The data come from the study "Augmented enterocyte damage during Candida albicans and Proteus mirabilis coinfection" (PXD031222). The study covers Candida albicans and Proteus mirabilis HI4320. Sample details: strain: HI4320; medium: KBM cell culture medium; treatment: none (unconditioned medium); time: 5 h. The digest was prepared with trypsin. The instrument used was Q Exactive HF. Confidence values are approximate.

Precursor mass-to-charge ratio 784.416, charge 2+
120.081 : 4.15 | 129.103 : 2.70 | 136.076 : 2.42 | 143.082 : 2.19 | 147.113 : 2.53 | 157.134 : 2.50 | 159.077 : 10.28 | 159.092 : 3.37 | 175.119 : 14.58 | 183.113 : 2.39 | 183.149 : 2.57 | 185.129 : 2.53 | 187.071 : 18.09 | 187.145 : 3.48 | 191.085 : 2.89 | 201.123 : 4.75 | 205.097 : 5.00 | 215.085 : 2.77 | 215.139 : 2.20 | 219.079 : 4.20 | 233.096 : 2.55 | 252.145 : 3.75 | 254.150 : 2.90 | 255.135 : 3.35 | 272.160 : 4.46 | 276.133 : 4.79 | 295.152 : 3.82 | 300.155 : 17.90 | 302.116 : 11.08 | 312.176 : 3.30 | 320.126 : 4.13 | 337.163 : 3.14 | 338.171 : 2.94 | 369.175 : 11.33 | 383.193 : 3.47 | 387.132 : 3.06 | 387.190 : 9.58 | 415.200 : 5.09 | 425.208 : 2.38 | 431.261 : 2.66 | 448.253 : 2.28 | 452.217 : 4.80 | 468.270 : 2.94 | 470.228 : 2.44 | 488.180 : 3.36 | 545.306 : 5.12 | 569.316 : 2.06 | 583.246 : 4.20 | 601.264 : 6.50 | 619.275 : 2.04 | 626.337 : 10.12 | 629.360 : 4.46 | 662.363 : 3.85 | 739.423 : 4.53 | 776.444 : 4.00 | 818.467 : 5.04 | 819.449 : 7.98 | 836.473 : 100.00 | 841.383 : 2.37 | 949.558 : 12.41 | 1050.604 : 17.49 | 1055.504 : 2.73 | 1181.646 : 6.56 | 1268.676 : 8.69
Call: DALSMTIPLGTGVHR - 0.99
PTMs: none
Formula: C67H114N20O21S
Share of listed intensity explained: 76%
Bonds covered: 12 of 14
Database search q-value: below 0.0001
Protein match: Meso-diaminopimelate D-dehydrogenase (PMI0150, B4EU88)
Species: Proteus mirabilis
Order not fixed by the main ion series: D1-A2, G12-V13
Marked peaks:
836.473 y8
187.071 b2
300.155 b3
1050.604 y10
175.119 y1
949.558 y9
369.175 b4-H2O
302.116 int. SMT-H2O
159.077 a2
626.337 y6
387.190 b4
1268.676 y12
819.449 y8-NH3
1181.646 y11
601.264 b6-H2O
818.467 y8-H2O
201.123 int. LS
739.423 y7
272.160 a3
219.079 int. SM
320.126 int. SMT
295.152 y2-NH3
187.145 int. TI-CO
312.176 y2
468.270 y4
191.085 int. SM-CO
215.085 int. MT-H2O
233.096 int. MT
185.129 int. AL
157.134 int. AL-CO
183.113 int. LS-H2O
215.139 int. TI
569.316 y5
619.275 b6